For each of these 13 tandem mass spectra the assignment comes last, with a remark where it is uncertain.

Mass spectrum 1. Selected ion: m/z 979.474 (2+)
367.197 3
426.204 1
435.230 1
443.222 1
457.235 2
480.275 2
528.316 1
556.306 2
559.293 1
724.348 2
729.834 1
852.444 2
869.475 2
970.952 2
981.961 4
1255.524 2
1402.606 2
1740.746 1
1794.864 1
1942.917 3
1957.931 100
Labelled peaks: 559.293 y4, 869.475 y7 +PGR, 1794.864 y14, 852.444 y7-NH3, 970.952 prec-NH3^2, 1957.931 prec
Candidate: YLYFVC(cam)NEPGRPWTR
Confidence: 60%

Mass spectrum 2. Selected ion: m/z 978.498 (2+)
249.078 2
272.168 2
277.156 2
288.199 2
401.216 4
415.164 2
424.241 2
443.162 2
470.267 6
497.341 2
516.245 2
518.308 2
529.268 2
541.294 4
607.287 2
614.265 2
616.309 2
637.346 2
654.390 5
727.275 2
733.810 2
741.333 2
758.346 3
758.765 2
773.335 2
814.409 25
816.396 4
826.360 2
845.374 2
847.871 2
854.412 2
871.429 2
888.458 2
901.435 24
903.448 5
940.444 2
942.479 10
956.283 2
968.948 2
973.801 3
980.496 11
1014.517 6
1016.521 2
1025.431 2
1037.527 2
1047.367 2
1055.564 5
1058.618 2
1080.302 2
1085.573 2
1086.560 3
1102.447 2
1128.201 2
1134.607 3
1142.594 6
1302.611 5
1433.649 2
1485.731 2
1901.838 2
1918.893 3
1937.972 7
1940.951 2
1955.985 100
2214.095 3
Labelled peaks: 272.168 y2 +PR, 401.216 y3 +E, 529.268 y4 +Q, 616.309 y5 +S, 814.409 y7 +PT, 901.435 y8 +S, 1014.517 y9 +L, 1085.573 y10 +A, 1302.611 y12 +GC(cam), 654.390 b6, 871.429 b8 +GC(cam), 942.479 b9 +A, 1055.564 b10 +L, 1142.594 b11 +S, 637.346 b6-NH3, 854.412 b8-NH3, 1037.527 b10-H2O, 1955.985 prec
Candidate: IALNLEGC(cam)ALSPTSQEPR
Confidence: 98%
Modified residues: carbamidomethylation on C8 | Species: Mus musculus | Residues whose order the peaks leave open: I1-E6, G7-C8, P12-T13, P17-R18

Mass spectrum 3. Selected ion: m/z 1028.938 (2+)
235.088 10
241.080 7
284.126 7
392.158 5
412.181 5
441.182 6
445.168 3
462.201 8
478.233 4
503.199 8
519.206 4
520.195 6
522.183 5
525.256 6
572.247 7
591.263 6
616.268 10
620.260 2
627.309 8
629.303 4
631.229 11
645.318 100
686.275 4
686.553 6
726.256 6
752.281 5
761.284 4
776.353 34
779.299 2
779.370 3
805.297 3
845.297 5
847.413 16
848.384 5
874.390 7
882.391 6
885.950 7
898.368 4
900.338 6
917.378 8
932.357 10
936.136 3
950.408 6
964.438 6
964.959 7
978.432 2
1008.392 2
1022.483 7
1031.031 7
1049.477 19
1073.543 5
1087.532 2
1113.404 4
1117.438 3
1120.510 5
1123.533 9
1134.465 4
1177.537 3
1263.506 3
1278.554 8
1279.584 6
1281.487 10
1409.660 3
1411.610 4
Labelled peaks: 645.318 y6, 776.353 y7 +M, 847.413 y8 +A, 978.432 y9 +M, 1049.477 y10 +A, 1120.510 y11 +A, 1177.537 y12 +G, 520.195 b4, 779.299 b6 +QM, 1008.392 b9 +TGA, 1281.487 b12 +AMA, 627.309 y6-H2O, 631.229 b5-NH3, 761.284 b6-H2O, 1263.506 b12-H2O, 284.126 internal-PAD
Candidate: MMQEQMTGAAMAMPADTNK
Confidence: 99%
Modified residues: none | Species: Mus musculus | Residues whose order the peaks leave open: M1-E4, Q5-M6, P14-K19

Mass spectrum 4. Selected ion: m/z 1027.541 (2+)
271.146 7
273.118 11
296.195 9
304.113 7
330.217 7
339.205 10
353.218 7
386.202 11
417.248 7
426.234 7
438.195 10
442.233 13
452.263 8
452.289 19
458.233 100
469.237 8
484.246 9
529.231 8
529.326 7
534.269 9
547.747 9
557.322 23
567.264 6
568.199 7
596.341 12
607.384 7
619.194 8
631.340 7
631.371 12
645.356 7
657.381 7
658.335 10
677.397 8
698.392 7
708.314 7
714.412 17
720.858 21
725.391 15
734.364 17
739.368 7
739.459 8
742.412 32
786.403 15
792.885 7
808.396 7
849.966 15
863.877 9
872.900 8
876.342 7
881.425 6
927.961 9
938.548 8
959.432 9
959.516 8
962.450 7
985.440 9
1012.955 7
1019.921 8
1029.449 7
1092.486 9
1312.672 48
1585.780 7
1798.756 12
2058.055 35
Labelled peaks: 458.233 y4, 786.403 y7 +SLQ, 1312.672 y12, 720.858 y13^2 +Q, 792.885 y15^2 +SG, 557.322 b6, 742.412 b8 +GQ, 938.548 b10 +PV, 339.205 b4-H2O, 452.289 b5-H2O, 596.341 b7-H2O, 725.391 b8-NH3, 714.412 a8, 273.118 internal-SGQ, 386.202 internal-LSGQ, 426.234 internal-SLQP
Candidate: GVTVLSGQPVC(cam)GLSLQPEGR
Confidence: 90%
Modified residues: carbamidomethylation on C11 | Species: Mus musculus | Residues whose order the peaks leave open: G1-L5, P9-V10, C11-L13, S14-Q16, P17-R20

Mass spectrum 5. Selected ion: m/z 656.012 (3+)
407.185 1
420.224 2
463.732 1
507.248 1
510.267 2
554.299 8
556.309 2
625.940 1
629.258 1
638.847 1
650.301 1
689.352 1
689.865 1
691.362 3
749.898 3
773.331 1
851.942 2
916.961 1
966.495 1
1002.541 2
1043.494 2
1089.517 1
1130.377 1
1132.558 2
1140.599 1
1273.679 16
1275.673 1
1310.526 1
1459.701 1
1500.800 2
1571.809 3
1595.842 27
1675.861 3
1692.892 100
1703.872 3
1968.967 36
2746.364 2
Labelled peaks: 554.299 y5, 691.362 y6 +H, 966.495 y8 +QF, 1273.679 y11 +PPL, 749.898 y14^2 +GPA, 1595.842 y15 +P, 1692.892 y16 +P, 1275.673 b13, 1675.861 y16-NH3, 420.224 internal-PPGPA
Candidate: SSVPPGPAPPLQFHPQGPR
Confidence: 90%
Modified residues: none | Species: Mus musculus | Residues whose order the peaks leave open: S1-V3, G6-A8, P9-L11, Q12-F13, P15-R19

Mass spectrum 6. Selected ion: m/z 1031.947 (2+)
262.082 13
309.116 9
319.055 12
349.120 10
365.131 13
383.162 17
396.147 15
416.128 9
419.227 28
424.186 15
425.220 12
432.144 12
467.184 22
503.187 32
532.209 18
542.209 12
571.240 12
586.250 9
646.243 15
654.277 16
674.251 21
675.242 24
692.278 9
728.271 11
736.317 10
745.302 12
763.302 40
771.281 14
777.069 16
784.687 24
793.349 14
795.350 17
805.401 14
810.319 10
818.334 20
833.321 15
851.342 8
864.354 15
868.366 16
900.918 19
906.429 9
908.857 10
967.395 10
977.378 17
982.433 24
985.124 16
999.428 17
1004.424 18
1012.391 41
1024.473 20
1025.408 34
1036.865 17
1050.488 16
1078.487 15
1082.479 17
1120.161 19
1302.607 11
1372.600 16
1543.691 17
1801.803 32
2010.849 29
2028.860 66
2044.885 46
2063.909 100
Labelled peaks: 419.227 y4, 793.349 y7 +C(cam)DV, 906.429 y8 +L, 1050.488 y10 +GS, 1801.803 y18, 262.082 b2 +TC(cam), 349.120 b3 +S, 692.278 b7, 763.302 b8 +A, 503.187 b5-H2O, 674.251 b7-H2O, 675.242 b7-NH3, 745.302 b8-H2O, 833.321 b9-NH3
Candidate: TC(cam)STAGNASYGSLC(cam)DVNSAK
Confidence: 90%
Modified residues: carbamidomethylation on C2 and carbamidomethylation on C14 | Species: Mus musculus | Residues whose order the peaks leave open: T1-C2, T4-N7, S9-Y10, G11-S12, C14-V16, N17-K20

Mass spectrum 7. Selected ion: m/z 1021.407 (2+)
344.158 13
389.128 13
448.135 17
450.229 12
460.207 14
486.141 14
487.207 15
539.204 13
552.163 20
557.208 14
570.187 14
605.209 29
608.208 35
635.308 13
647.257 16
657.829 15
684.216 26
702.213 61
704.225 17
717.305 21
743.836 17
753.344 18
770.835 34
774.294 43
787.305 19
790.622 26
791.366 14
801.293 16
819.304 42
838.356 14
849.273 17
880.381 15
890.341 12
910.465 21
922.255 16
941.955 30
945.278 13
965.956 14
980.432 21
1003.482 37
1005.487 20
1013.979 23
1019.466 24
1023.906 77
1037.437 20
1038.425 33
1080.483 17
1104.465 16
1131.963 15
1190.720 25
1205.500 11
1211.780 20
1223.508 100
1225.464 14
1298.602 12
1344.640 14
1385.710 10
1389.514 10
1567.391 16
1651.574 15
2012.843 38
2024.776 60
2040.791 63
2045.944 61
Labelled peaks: 635.308 y5, 980.432 y8 +TDE, 1037.437 y9 +G, 1223.508 y11 +GE, 605.209 b6, 819.304 b8 +DV, 1205.500 y11-H2O, 486.141 b5-H2O, 702.213 b7-H2O, 801.293 b8-H2O, 1389.514 b14-H2O, 389.128 internal-EDSG
Candidate: DEDSGTDVGEGTDEWSQSK
Confidence: 90%
Modified residues: none | Species: Mus musculus | Residues whose order the peaks leave open: D1-T6, D7-V8, G9-E10, T12-E14, W15-K19

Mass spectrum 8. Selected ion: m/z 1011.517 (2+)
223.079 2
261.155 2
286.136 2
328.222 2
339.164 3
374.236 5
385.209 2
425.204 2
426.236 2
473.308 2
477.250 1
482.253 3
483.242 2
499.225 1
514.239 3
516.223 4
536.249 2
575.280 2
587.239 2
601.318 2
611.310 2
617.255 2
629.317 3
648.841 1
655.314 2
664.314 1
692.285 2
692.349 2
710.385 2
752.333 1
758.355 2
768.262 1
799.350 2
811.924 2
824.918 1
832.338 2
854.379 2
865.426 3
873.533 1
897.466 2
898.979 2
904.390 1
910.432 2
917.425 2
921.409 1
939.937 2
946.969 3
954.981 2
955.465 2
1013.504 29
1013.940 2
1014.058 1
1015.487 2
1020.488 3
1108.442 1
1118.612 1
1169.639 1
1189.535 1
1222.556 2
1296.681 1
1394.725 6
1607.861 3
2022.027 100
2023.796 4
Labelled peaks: 261.155 y2 +NK, 374.236 y3 +L, 473.308 y4 +V, 1296.681 y11, 648.841 y11^2, 1607.861 y14 +TIP, 897.466 y16^2 +GE, 954.981 y17^2 +D, 286.136 b3 +LDG, 516.223 b5 +ET, 629.317 b6 +I, 824.918 b15^2, 611.310 b6-H2O, 601.318 a6, 2022.027 prec
Candidate: LDGETIPHFPANQEVLNK
Confidence: 90%
Modified residues: none | Species: Mus musculus | Residues whose order the peaks leave open: H8-E14, N17-K18

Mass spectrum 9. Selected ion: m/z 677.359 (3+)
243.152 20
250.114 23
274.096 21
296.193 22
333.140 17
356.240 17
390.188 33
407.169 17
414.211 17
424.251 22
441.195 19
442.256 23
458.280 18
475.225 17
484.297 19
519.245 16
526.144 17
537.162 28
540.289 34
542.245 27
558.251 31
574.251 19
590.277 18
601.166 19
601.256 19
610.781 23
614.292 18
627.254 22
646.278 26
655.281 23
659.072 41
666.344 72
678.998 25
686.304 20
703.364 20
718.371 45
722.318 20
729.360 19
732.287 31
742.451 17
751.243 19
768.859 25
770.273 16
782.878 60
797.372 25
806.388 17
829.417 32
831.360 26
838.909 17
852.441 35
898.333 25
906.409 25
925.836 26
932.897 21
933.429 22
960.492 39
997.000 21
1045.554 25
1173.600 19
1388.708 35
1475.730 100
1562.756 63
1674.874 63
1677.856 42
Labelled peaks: 519.245 y4, 590.277 y5 +A, 718.371 y6 +K, 960.492 y8 +EL, 666.344 y11^2 +ELE, 1388.708 y12 +G, 1475.730 y13 +S, 1562.756 y14 +S, 729.360 y13-H2O^2, 829.417 y15-H2O^2
Candidate: GALLLSSGELEELKAENEK
Confidence: 90%
Modified residues: none | Species: Mus musculus | Residues whose order the peaks leave open: G1-L5, E9-E11, E12-L13, E16-K19

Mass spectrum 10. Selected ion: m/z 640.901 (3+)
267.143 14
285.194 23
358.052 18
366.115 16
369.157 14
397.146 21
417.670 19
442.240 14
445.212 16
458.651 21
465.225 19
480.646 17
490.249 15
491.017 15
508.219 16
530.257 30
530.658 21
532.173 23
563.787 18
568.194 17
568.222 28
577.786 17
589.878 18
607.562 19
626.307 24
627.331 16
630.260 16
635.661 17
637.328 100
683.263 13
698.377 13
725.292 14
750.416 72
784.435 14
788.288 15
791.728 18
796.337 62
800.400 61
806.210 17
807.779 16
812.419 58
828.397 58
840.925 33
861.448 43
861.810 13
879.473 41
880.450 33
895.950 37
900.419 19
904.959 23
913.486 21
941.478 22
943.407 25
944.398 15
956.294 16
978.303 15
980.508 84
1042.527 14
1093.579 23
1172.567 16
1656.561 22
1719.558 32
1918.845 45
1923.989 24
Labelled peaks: 508.219 y4
Candidate: LSDGSEC(cam)SSGIC(cam)C(cam)NSC(cam)K
Confidence: 60%

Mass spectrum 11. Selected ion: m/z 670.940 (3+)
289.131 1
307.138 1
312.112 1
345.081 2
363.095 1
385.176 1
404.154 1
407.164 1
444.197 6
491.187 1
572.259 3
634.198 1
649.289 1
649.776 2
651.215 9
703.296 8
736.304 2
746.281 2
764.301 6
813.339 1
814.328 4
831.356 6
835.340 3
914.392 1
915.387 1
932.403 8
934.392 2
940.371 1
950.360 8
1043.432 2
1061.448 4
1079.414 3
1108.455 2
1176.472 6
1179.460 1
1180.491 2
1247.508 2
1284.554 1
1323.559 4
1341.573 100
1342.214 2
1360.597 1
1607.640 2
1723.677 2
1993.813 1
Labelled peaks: 307.138 y2 +C(cam)K, 444.197 y3 +H, 572.259 y4 +Q, 703.296 y5 +M, 831.356 y6 +Q, 932.403 y7 +T, 1061.448 y8 +E, 1176.472 y9 +D, 1247.508 y10 +A, 1360.597 y11 +L, 1607.640 y13 +SC(cam), 289.131 b2 +C(cam)K, 404.154 b3 +D, 491.187 b4 +S, 651.215 b5 +C(cam), 764.301 b6 +L, 835.340 b7 +A, 950.360 b8 +D, 1079.414 b9 +E, 814.328 y6-NH3, 914.392 y7-H2O, 915.387 y7-NH3, 1043.432 y8-H2O, 634.198 b5-NH3, 746.281 b6-H2O, 736.304 a6, 363.095 internal-DSC(cam)
Candidate: C(cam)KDSC(cam)LADETQMQHC(cam)K
Confidence: 99%
Modified residues: carbamidomethylation on C1, carbamidomethylation on C5 and carbamidomethylation on C15 | Species: Mus musculus | Residues whose order the peaks leave open: C1-K2, C15-K16

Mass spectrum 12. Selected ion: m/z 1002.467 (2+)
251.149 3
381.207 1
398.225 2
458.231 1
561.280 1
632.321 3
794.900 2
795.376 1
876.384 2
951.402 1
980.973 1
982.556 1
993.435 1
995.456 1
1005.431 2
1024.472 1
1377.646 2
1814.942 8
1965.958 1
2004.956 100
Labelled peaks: 251.149 b2 +HL, 561.280 b4 +FY, 632.321 b5 +A, 876.384 b7 +ED
Candidate: HLFYAEDFSTMGEISEK
Confidence: 90%
Modified residues: none | Species: Mus musculus | Residues whose order the peaks leave open: H1-L2, F3-Y4, E6-D7, F8-K17

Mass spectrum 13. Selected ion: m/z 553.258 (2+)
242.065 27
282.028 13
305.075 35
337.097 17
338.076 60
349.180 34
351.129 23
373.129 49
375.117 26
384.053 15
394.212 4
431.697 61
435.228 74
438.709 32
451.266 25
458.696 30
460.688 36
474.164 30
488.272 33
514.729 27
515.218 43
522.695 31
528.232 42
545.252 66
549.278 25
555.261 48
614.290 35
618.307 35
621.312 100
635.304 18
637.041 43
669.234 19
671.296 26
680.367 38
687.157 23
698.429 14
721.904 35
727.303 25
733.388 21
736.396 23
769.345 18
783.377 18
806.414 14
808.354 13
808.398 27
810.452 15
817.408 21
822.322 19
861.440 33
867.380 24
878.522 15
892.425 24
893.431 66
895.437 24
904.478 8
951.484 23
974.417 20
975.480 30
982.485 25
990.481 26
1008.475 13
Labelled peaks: 435.228 y3 +PYR, 549.278 y4 +N, 733.388 y6 +IA, 893.431 y7 +C(cam), 990.481 y8 +P, 438.709 y7-NH3^2
Candidate: DPC(cam)IANPYR
Confidence: 90%
Modified residues: carbamidomethylation on C3 | Species: Mus musculus | Residues whose order the peaks leave open: I4-A5, P7-R9

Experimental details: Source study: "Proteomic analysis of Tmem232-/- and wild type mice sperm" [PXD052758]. The sample is from Mus musculus. Digestion was done with trypsin. Analysis was carried out on timsTOF Pro. Note that fragments of known charge are reported as if singly charged.